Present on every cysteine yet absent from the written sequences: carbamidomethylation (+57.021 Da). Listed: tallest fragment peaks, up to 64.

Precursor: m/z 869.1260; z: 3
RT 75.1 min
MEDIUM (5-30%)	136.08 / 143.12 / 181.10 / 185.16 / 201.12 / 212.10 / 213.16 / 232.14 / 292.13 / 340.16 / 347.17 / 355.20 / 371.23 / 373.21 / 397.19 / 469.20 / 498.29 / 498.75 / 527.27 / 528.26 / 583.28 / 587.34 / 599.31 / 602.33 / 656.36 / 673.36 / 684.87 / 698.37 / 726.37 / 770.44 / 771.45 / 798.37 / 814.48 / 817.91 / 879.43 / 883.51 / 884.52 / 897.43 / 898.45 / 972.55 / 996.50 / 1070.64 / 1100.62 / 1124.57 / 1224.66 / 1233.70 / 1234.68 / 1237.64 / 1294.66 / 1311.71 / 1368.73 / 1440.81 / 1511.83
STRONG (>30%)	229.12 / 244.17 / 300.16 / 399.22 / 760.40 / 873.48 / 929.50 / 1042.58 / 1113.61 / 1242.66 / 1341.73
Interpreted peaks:
mz,ion
232.14,y2+
347.17,y3+
602.33,y6+
673.36,y7+
760.40,y8+
873.48,y9+
972.55,y10+
1100.62,y11+
1311.71,y13+
656.36,y13++
1368.73,y14+
684.87,y14++
212.10,b2+
469.20,b4+
798.37,b7+
897.43,b8+
996.50,b9+
1124.57,b11+
1237.64,b12+
1294.66,b13+
599.31,y12-NH3++
879.43,b8-H2O+
340.16,internal-PNQ
371.23,internal-VLSA
397.19,internal-GPNQ
583.28,internal-PEQLD
Peptide candidates:
1) NPEQLDTVVGALGPNQVLSAGVVDGR (confidence 99%)
Formula: C111H185N33O39; Monoisotopic mass: 2604.3507 Da; Error: +2.1 ppm; Matched intensity: 31%; Protein: 5-methyltetrahydropteroyltriglutamate--homocysteine S-methyltransferase (AO090023000837, Q2UGH7); Protein positions: 280-305; Protein's organism: Aspergillus oryzae; Measured neutral mass: 2604.356 Da; Order taken from the database: N1-P2, E3-Q4, L5-T7, G10-A11, P14-N15, G21-V23, G25-R26

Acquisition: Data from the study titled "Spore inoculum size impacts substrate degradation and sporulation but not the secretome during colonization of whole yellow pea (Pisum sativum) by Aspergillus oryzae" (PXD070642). Species in the dataset: Lathyrus oleraceus and Aspergillus oryzae RIB40. Conditions of this sample: material: aqueous extract of colonized pea; time: 7 days; medium: whole yellow pea (solid-state fermentation). Digestion of the proteins employed trypsin. Run on Orbitrap Exploris 480.